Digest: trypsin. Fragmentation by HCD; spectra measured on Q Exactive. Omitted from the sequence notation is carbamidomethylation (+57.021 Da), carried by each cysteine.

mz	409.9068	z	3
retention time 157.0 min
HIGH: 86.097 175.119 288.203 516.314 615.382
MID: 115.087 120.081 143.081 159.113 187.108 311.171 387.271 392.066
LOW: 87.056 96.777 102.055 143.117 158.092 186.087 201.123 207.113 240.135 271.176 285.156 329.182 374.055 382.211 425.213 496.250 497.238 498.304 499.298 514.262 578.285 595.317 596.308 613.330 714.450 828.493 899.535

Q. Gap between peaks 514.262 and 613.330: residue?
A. That is a gap of 99.068, so it matches valine (V) (residue mass 99.068).

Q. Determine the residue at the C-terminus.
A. The residue is arginine (R).

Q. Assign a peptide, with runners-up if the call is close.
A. AASVANVVEVLR (99%)

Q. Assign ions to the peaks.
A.
imm. L/I: 86.097
imm. N: 87.056
imm. E: 102.055
a2: 115.087
b2: 143.081
y1-NH3: 158.092
int(SV-CO): 159.113
y1: 175.119
int(AN): 186.087
int(SV): 187.108
y2-NH3: 271.176
int(VAN): 285.156
y2: 288.203
b4-H2O: 311.171
b4: 329.182
b5-H2O: 382.211
y3: 387.271
b6-H2O: 496.250
b6-NH3: 497.238
y4-H2O: 498.304
b6: 514.262
y4: 516.314
b7-H2O: 595.317
b7-NH3: 596.308
b7: 613.330
y5: 615.382
y6: 714.450
y7: 828.493
y8: 899.535

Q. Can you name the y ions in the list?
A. y1, y2, y3, y4, y5, y6, y7 and y8.

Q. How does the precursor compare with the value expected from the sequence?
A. theoretical_mz=409.9067; error=+0.2 ppm.

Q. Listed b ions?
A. b2, b4, b6 and b7.

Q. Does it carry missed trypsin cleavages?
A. None present.